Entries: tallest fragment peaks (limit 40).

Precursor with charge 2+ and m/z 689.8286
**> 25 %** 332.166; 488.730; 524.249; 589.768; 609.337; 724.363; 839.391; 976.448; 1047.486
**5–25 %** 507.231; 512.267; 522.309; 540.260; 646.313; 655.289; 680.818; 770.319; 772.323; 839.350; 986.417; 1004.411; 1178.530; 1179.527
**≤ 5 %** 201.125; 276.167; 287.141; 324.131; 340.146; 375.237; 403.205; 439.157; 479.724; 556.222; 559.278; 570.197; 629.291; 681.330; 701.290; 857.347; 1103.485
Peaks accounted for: 276.17 y2 +TR, 375.24 y3 +V, 522.31 y4 +F, 609.34 y5 +S, 724.36 y6 +D, 839.39 y7 +D, 976.45 y8 +H, 488.73 y8++, 1047.49 y9 +A, 524.25 y9++, 1178.53 y10 +M, 589.77 y10++, 646.31 y11++ +L, 201.13 b2 +SL, 332.17 b3 +M, 403.21 b4 +A, 540.26 b5 +H, 655.29 b6 +D, 770.32 b7 +D, 857.35 b8 +S, 1004.41 b9 +F, 1103.49 b10 +V, 479.72 y8-H2O++, 839.35 b8-H2O, 986.42 b9-H2O, 512.27 a5, 680.82 parent-H2O++, 324.13 internal AHD, 340.15 internal MAH, 439.16 internal AHDD, 1179.53 y10 iso1
Assignment: SLMAHDDSFVTR (confidence 99%)
Molecular formula: C58H91N17O20S; Calculated mass: 1377.6347 Da; Bond coverage: 10 of 11; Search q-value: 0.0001; Order not shown by the fragments: T11-R12

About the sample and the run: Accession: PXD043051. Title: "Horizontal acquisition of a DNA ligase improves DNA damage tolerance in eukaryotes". Organism(s): Adineta vaga. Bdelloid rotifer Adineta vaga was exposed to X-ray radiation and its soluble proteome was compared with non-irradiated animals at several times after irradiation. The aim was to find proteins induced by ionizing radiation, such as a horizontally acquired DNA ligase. Recorded for this sample: material: whole animal soluble protein extract. Cleavage enzyme: trypsin. Data were collected on timsTOF Pro.